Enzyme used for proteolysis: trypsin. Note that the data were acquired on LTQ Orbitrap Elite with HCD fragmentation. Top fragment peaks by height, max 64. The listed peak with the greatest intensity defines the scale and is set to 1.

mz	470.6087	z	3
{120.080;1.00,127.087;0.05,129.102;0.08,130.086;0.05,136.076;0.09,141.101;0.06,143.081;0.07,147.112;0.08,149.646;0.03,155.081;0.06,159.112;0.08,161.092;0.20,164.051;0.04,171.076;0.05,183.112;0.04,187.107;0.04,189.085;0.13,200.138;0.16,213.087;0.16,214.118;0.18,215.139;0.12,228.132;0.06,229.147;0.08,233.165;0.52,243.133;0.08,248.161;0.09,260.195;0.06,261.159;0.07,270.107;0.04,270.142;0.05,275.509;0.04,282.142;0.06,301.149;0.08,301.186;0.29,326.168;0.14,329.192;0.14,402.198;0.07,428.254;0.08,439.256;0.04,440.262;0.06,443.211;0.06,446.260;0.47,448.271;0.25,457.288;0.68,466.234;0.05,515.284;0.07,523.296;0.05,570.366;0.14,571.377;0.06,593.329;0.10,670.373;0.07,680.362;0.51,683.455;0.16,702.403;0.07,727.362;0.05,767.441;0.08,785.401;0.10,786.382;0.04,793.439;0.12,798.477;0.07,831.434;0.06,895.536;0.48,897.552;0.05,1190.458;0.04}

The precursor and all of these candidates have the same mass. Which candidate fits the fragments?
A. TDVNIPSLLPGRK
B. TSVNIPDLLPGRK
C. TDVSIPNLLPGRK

Choice B, TSVNIPDLLPGRK. Matched b and y ions stand at 6 for A, 12 for B and 6 for C.

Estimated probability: 0.99
Annotation: y1 = 147.112; y4 = 457.288; y4++ = 229.147; y5 = 570.366; y6 = 683.455; y7 = 798.477; y8 = 895.536; y8++ = 448.271; b2 = 189.085; b4 = 402.198; b5 = 515.284; b7 = 727.362; y1-H2O = 129.102; y1-NH3 = 130.086; y4-NH3 = 440.262; b2-H2O = 171.076; b3-H2O = 270.142; a2 = 161.092; int SVN = 301.149; int IPD = 326.168; int IPDL = 439.256; int PDLLPG = 593.329